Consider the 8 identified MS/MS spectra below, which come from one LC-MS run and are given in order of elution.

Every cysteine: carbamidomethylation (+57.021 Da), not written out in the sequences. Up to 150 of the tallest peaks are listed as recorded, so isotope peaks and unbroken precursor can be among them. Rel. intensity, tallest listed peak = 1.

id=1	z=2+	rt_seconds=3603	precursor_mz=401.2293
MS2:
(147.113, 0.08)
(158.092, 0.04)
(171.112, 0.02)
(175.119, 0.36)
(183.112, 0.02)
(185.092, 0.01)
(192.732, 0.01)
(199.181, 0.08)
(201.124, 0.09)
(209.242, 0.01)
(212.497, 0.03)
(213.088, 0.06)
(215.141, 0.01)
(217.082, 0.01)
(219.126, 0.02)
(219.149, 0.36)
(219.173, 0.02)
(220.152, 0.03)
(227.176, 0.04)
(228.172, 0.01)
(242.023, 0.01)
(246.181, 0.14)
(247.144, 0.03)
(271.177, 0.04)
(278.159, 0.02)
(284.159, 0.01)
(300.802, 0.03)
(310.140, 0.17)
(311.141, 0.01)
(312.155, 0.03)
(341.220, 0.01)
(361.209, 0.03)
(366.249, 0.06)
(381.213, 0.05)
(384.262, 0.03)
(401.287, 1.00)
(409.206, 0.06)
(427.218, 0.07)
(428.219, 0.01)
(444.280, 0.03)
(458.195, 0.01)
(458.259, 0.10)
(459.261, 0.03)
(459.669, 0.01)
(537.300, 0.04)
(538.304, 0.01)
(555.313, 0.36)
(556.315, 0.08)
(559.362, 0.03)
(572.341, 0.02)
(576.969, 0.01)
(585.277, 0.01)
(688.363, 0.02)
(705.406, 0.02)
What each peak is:
ion	m/z
y1	147.11
int. PD-CO	185.09
int. PD	213.09
a2	219.15
a2 isotope	220.15
y2-H2O	228.17
y2	246.18
b2	247.14
y5^2	278.16
int. PPD	310.14
int. PPD isotope	311.14
int. PDV	312.16
y3	361.21
int. VPPD	409.21
y4	458.26
y4 isotope	459.26
y5-H2O	537.30
y5-H2O isotope	538.30
y5	555.31
y5 isotope	556.32
Suggested sequence: FVPPDVK
Certainty: near certain
Mods: none
Error: +1.0 ppm
Measured neutral mass: 800.444 Da
Order taken from the database: F1-V2

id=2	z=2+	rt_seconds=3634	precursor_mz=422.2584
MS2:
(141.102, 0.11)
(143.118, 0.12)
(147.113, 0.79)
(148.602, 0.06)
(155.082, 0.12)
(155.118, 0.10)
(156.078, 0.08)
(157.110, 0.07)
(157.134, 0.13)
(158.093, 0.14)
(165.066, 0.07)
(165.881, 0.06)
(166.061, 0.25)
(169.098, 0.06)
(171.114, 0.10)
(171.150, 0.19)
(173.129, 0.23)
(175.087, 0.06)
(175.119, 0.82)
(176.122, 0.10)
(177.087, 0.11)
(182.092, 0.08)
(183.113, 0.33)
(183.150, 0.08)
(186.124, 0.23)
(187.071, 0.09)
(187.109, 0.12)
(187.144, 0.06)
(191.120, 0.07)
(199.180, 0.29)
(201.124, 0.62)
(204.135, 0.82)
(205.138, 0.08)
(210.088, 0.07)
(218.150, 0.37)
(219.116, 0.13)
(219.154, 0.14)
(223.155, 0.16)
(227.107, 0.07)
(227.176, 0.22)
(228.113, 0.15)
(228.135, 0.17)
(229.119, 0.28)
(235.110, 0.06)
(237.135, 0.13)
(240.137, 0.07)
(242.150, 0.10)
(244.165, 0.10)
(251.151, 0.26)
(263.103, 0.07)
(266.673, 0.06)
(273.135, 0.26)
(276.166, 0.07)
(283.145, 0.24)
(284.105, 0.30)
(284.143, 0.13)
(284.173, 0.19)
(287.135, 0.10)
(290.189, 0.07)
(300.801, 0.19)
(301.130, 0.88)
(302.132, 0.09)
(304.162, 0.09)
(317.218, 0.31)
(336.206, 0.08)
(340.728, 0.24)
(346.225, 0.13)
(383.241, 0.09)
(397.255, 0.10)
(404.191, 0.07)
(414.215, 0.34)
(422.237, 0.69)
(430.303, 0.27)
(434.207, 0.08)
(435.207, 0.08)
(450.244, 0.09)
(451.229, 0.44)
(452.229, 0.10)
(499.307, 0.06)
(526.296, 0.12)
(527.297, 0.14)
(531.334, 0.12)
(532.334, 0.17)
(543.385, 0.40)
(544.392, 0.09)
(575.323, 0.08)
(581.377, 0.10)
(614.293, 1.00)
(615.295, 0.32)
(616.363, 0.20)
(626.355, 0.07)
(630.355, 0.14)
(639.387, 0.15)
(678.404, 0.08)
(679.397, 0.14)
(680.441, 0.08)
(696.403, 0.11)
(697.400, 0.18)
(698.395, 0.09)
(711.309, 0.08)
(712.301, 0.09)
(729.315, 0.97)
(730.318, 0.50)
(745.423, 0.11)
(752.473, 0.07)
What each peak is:
ion	m/z
y1	147.11
y2-H2O	186.12
y2-NH3	187.11
y2	204.14
y2 isotope	205.14
a2	273.14
b2	301.13
b2 isotope	302.13
y3	317.22
y6^2	340.73
b3	414.22
y4	430.30
b4	527.30
y5	543.39
y5 isotope	544.39
b6-H2O	679.40
y6	680.44
b6	697.40
Suggested sequence: YHILLGK
Certainty: near certain
Mods: none
Error: +1.0 ppm
Measured neutral mass: 842.502 Da
Order taken from the database: none

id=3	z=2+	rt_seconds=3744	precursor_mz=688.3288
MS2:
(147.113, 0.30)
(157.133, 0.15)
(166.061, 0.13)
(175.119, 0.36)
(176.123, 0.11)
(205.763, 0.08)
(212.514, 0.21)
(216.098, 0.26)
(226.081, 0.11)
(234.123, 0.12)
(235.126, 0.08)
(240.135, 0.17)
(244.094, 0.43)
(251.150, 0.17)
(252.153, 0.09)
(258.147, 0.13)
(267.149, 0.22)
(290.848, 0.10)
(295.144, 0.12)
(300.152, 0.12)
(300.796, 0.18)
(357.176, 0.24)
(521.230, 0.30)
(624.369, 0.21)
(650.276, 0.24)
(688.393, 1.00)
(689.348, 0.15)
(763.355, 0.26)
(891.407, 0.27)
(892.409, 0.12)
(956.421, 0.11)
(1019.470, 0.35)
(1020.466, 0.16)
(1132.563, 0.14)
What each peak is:
ion	m/z
y1	175.12
y1 isotope	176.12
a2	216.10
b2-H2O	226.08
b2	244.09
b3	357.18
y5	521.23
y6	650.28
y7	763.36
y8	891.41
y8 isotope	892.41
y9	1019.47
y9 isotope	1020.47
y10	1132.56
Suggested sequence: NELQQLEGSSDR
Certainty: near certain
Mods: none
Error: +4.0 ppm
Taxon: Rattus norvegicus
Measured neutral mass: 1374.643 Da
Order taken from the database: N1-E2, G8-D11

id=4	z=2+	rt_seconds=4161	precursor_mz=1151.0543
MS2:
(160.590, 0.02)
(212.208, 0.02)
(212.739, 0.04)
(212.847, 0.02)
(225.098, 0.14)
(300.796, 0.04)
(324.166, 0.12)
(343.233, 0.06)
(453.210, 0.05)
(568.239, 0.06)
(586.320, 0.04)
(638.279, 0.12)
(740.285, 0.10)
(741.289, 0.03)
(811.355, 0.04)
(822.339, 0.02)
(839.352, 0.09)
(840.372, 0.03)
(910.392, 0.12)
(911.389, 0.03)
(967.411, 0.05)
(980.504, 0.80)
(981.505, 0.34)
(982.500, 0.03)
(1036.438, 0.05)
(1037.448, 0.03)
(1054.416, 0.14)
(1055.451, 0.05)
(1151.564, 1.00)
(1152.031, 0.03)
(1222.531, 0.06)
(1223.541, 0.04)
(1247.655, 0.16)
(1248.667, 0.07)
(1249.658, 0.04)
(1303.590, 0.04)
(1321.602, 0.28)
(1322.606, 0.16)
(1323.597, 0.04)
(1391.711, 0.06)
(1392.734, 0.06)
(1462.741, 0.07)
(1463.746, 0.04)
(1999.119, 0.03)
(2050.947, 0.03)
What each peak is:
ion	m/z
b2	225.10
b3	324.17
y3	343.23
b4	453.21
b5	568.24
y5	586.32
int. PPAEQD	638.28
b7	740.29
b7 isotope	741.29
a8	811.36
b8	839.35
b9	910.39
b9 isotope	911.39
b10	967.41
y9	980.50
y9 isotope	981.51
y9 2nd isotope	982.50
b11-H2O	1036.44
b11-H2O isotope	1037.45
b13	1222.53
b13 isotope	1223.54
y12	1247.66
y12 isotope	1248.67
b14-H2O	1303.59
b14	1321.60
b14 isotope	1322.61
y14	1391.71
y15	1462.74
y15 isotope	1463.75
Suggested sequence: SHVEDGDVAGSPAVPPAEQDPVK
Certainty: near certain
Mods: none
Error: +0.9 ppm
Taxon: Rattus norvegicus
Measured neutral mass: 2300.094 Da
Order taken from the database: S1-H2, G6-D7, P12-A13, P15-E18, Q19-D20, P21-K23

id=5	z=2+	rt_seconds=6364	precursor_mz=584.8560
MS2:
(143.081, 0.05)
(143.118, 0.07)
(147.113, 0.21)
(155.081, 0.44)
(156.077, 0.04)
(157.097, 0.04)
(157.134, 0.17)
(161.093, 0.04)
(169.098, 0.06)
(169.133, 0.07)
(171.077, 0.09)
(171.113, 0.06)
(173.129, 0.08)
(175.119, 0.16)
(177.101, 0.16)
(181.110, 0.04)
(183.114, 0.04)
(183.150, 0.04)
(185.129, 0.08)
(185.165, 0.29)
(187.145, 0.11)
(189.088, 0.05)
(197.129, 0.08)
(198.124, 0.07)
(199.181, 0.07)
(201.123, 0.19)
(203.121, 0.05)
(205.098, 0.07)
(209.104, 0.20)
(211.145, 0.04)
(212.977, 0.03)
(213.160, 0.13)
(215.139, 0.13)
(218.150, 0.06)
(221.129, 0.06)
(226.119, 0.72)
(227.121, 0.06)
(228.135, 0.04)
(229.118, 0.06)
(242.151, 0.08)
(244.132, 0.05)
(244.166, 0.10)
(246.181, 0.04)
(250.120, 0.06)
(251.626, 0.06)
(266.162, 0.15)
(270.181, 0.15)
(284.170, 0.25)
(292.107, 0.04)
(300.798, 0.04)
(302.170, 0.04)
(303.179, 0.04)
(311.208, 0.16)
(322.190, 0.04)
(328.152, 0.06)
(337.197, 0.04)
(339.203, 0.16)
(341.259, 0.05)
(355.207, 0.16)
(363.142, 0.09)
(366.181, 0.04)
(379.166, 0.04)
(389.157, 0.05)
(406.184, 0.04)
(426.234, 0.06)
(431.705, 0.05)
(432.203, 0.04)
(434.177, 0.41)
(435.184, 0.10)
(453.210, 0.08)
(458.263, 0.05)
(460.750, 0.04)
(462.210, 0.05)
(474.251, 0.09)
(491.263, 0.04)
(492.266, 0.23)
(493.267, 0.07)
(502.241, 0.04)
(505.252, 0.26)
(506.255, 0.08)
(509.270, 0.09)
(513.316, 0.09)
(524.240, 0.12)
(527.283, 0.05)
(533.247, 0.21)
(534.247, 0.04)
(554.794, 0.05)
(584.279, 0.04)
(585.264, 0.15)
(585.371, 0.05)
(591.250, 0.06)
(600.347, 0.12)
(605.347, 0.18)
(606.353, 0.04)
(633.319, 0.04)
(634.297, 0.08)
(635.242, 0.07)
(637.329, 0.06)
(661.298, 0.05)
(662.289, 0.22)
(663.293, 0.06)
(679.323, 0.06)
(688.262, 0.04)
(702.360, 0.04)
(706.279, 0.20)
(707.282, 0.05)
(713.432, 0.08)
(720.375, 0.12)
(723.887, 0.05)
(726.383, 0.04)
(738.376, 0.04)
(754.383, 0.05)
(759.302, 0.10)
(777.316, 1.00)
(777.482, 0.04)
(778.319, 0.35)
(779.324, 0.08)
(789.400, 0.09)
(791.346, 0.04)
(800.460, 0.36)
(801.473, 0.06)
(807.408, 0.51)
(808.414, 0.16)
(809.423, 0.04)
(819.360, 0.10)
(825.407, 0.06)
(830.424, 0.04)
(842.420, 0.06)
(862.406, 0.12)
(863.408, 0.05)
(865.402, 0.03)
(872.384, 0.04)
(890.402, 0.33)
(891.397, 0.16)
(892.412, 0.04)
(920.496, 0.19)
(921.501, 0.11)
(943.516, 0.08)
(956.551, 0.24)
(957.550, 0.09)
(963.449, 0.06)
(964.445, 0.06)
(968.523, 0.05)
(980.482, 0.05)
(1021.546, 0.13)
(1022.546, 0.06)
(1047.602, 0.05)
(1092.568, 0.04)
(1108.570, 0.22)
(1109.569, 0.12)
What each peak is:
ion	m/z
y1	175.12
a2	185.17
b2	213.16
b3	270.18
y5	513.32
y6	600.35
y7	713.43
y8	800.46
y10	956.55
y10 isotope	957.55
Suggested sequence: VLGVSLSPALGR
Certainty: very likely
Mods: none
Error: -0.1 ppm
Measured neutral mass: 1167.697 Da
Order taken from the database: V1-L2, P8-G11

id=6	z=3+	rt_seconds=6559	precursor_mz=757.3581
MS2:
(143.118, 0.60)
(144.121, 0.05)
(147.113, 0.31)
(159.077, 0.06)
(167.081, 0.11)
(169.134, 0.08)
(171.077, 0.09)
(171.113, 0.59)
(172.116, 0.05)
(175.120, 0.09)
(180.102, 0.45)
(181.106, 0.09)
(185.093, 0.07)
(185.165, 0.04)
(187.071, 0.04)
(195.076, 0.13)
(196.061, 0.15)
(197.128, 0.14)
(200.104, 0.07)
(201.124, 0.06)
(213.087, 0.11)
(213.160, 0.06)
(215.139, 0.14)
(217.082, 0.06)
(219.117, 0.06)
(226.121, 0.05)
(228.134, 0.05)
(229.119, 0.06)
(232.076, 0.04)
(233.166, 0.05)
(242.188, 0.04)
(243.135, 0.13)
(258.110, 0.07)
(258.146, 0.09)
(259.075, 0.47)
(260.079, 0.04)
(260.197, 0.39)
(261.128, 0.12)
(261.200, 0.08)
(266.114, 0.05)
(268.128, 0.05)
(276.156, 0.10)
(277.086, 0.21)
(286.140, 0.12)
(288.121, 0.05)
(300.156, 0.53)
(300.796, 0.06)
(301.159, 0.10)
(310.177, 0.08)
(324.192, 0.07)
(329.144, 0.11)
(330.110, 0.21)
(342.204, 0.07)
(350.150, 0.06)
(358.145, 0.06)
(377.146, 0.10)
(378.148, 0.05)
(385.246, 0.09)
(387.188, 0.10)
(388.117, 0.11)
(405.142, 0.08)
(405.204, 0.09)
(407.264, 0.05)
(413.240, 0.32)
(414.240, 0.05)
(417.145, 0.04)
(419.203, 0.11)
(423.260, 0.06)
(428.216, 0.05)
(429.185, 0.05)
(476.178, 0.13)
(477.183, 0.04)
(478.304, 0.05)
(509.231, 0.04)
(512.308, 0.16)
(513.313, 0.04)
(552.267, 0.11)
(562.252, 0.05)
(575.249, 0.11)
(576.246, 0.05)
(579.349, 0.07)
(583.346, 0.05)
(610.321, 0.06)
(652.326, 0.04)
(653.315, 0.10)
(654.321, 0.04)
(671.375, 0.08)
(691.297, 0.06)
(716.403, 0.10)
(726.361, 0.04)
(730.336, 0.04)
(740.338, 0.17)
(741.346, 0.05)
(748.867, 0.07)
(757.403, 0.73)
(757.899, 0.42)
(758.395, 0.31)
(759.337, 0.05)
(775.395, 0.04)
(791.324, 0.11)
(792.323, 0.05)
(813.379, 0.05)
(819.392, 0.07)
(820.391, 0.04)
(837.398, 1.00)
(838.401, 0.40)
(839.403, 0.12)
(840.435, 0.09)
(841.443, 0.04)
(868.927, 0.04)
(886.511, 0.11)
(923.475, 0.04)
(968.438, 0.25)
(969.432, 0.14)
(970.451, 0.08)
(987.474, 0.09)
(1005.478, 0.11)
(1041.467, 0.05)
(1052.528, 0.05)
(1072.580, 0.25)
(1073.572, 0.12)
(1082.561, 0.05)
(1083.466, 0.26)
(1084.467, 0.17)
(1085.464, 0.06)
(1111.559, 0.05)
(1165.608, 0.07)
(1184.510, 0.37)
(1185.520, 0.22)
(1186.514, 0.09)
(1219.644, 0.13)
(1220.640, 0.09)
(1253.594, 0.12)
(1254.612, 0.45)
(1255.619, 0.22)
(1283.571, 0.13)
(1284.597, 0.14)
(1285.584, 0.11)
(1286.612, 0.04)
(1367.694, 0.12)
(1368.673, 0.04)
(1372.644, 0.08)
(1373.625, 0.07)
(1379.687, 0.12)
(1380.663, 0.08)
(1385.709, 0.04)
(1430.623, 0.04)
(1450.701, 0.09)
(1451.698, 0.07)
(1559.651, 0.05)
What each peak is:
ion	m/z
a2	143.12
a2 isotope	144.12
y1	147.11
int. PS-H2O	167.08
b2	171.11
b2 isotope	172.12
int. PS	185.09
int. IV-CO	185.17
int. AQ	200.10
int. VT	201.12
int. IV	213.16
int. EI-CO	215.14
int. TD	217.08
int. VE	229.12
int. EI	243.14
int. QE	258.11
y2-H2O	258.15
int. EM[Oxidation]-H2O	259.08
int. EM[Oxidation]-H2O isotope	260.08
int. PST-H2O	268.13
y2	276.16
int. EM[Oxidation]	277.09
int. PST	286.14
b3	300.16
b3 isotope	301.16
int. VEI-H2O	324.19
int. AQE	329.14
int. VEI	342.20
a4	385.25
y3-H2O	387.19
int. QEM[Oxidation]	405.14
b4	413.24
b4 isotope	414.24
y7^2	419.20
int. VAQE	428.22
int. AQEM[Oxidation]	476.18
int. AQEM[Oxidation] isotope	477.18
b5	512.31
b5 isotope	513.31
y4	552.27
int. PSTFE	562.25
b6	583.35
y5	653.32
y5 isotope	654.32
int. PSTFEE	691.30
y7-H2O	819.39
y7-H2O isotope	820.39
y7	837.40
y7 isotope	838.40
y7 2nd isotope	839.40
y8	968.44
y8 isotope	969.43
b9-NH3	970.45
b9	987.47
y18-H2O^2	1041.47
y9	1083.47
y9 isotope	1084.47
y9 2nd isotope	1085.46
y10	1184.51
y10 isotope	1185.52
y10 2nd isotope	1186.51
y11	1283.57
y12	1430.62
y13	1559.65
Suggested sequence: AVEIVAQEM[Oxidation]VTDMPSTFEEK
Certainty: near certain
Mods: oxidation on M9
Error: +1.4 ppm
Measured neutral mass: 2269.052 Da
Order taken from the database: A1-V2, P14-S15, F17-E18

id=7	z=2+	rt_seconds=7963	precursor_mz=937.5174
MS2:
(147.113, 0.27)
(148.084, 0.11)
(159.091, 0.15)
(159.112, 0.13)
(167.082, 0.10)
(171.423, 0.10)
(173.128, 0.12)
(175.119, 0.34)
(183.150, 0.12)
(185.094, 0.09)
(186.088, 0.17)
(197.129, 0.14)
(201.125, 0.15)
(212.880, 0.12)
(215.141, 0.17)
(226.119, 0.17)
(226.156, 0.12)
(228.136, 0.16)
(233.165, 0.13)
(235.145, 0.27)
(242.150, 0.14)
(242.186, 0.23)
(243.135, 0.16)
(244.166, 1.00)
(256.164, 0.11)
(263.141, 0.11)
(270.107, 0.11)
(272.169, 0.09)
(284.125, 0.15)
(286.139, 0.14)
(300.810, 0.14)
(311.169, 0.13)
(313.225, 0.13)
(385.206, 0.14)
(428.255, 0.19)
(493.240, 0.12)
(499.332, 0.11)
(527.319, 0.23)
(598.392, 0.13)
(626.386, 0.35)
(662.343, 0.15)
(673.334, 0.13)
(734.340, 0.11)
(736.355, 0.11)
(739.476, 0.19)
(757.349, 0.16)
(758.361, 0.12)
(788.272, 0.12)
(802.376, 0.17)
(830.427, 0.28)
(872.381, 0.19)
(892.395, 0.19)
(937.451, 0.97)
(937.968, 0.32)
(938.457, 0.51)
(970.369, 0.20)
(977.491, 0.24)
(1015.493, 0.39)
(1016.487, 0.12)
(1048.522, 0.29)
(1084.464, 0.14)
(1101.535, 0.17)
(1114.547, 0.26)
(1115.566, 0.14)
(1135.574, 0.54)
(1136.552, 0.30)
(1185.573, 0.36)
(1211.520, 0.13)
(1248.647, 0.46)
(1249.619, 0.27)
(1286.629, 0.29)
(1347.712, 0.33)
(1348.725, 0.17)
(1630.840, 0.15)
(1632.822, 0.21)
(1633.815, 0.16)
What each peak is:
ion	m/z
y1	147.11
y2-H2O	226.16
b2	242.19
y2	244.17
int. ADV	286.14
b3	313.23
int. ADVV	385.21
b4	428.26
b5	527.32
a6	598.39
b6	626.39
b7	739.48
y8	830.43
y9	977.49
y10	1048.52
y11	1135.57
y12	1248.65
y13	1347.71
y13 isotope	1348.73
b16	1630.84
y16	1632.82
y16 isotope	1633.82
Suggested sequence: LKADVVISAFGSVLDDPK
Certainty: near certain
Mods: none
Error: +0.3 ppm
Taxon: Rattus norvegicus
Measured neutral mass: 1873.020 Da
Order taken from the database: L1-K2, G11-D16
Another precursor seems to contribute: NPDGDDDQLIQVTITAVNVENAGQQR/3 at m/z 937.46, with y1 175.12, y6 673.33, y7 802.38, b9 970.37, y9 1015.49, b11 1211.52

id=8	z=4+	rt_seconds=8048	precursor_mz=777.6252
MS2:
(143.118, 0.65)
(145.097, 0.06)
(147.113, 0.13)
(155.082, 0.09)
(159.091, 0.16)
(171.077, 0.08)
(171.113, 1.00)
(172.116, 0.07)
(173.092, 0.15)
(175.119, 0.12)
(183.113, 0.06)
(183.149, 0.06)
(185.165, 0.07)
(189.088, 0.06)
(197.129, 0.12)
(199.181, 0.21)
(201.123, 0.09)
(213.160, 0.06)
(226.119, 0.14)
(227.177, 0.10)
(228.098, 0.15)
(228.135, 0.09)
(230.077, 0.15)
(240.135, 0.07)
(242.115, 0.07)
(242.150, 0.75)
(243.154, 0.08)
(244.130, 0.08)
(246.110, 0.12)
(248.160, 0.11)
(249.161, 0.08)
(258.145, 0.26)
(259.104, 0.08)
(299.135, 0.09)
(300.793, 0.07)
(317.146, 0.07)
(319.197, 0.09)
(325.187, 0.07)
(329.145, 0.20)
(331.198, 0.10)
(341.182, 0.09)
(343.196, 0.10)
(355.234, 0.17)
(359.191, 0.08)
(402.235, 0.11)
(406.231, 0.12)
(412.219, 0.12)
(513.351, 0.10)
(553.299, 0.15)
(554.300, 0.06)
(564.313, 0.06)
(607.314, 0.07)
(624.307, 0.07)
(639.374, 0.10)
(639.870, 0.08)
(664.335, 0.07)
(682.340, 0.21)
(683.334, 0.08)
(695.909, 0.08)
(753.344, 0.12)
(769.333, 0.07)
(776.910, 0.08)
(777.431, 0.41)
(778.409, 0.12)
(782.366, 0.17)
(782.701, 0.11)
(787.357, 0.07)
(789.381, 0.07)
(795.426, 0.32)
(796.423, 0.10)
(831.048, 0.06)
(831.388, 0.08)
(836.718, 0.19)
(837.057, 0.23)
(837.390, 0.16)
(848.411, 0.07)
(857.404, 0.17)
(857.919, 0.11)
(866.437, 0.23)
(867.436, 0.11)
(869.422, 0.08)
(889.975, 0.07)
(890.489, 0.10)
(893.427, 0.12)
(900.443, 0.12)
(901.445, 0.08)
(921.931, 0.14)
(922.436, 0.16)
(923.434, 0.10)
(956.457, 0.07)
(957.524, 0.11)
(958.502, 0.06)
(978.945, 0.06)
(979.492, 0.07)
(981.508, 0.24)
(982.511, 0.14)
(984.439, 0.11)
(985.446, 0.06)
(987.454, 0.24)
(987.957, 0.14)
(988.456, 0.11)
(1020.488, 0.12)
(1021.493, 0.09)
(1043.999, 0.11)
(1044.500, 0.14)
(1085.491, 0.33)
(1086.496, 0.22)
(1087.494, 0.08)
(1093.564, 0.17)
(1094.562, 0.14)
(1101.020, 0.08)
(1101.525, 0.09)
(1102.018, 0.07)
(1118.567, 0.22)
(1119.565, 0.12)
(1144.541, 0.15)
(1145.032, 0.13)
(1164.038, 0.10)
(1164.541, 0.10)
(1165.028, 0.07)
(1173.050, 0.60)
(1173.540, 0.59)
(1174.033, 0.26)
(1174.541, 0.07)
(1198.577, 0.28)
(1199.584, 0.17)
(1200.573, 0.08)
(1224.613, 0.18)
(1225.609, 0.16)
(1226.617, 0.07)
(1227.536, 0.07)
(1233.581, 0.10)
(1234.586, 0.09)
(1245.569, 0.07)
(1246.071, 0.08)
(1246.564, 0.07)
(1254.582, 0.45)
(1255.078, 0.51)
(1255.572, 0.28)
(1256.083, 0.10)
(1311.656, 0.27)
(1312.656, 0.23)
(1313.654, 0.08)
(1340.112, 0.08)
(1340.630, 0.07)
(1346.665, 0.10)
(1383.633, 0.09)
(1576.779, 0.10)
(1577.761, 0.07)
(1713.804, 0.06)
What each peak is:
ion	m/z
a2	143.12
int. AT-CO	145.10
y1	147.11
int. AT-H2O	155.08
imm(W)	159.09
int. TS-H2O	171.08
b2	171.11
b2 isotope	172.12
int. AT	173.09
int. TS	189.09
int. AAT-H2O	226.12
int. TSG-H2O	228.10
int. NL	228.14
int. SGL-H2O	240.14
b3	242.15
b3 isotope	243.15
int. AAT	244.13
int. TSG	246.11
y2	248.16
int. SGL	258.15
int. GSN	259.10
int. ATSG	317.15
y3	319.20
b4-H2O	325.19
b4	343.20
int. TSGL	359.19
y4	406.23
b5-H2O	412.22
y5	553.30
y5 isotope	554.30
y6-H2O	664.34
y6	682.34
y20^3	782.37
y20^3 isotope	782.70
y7	795.43
y7 isotope	796.42
y21^3	836.72
y21^3 isotope	837.06
y21^3 2nd isotope	837.39
y14-H2O^2	848.41
y14^2	857.40
y23^3	893.43
y15^2	921.93
y15^2 isotope	922.44
y16-NH3^2	978.95
y8	981.51
y8 isotope	982.51
y16^2	987.45
y16^2 isotope	987.96
y16^2 2nd isotope	988.46
y17^2	1044.00
y17^2 isotope	1044.50
y18^2	1101.02
y18^2 isotope	1101.53
y18^2 2nd isotope	1102.02
y9	1118.57
y9 isotope	1119.57
y19^2	1144.54
y20-H2O^2	1164.04
y20-H2O^2 isotope	1164.54
y20^2	1173.05
y10	1233.58
y10 isotope	1234.59
y21-H2O^2	1245.57
y21-H2O^2 isotope	1246.07
y21-H2O^2 2nd isotope	1246.56
y21^2	1254.58
y21^2 isotope	1255.08
y21^2 2nd isotope	1255.57
y21^2 3rd isotope	1256.08
y11	1346.67
y13	1576.78
y14	1713.80
Suggested sequence: VAATSGLYGSNLMEHTEIDHWLEFSATK
Certainty: near certain
Mods: none
Error: +0.4 ppm
Measured neutral mass: 3106.472 Da
Order taken from the database: V1-A2, G6-L7, T16-E17

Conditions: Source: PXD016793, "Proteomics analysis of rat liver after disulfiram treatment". Organism: Rattus norvegicus. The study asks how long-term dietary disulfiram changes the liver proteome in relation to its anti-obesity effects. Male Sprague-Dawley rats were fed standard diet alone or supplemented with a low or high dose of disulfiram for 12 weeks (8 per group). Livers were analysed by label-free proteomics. Liver homogenized in sodium deoxycholate buffer, reduced/alkylated (TCEP, chloroacetamide), trypsin digested, SDB-RPS StageTip cleanup; nanoLC C18 120 min gradient, Q Exactive HF-X DDA top20 HCD positive mode; MaxQuant LFQ. Sample conditions: strain: Sprague-Dawley; material: liver; treatment: disulfiram; dose: 100 mg/kg body weight; medium: standard diet; time: 12 weeks. Cleaved with trypsin. Fragmentation method: HCD.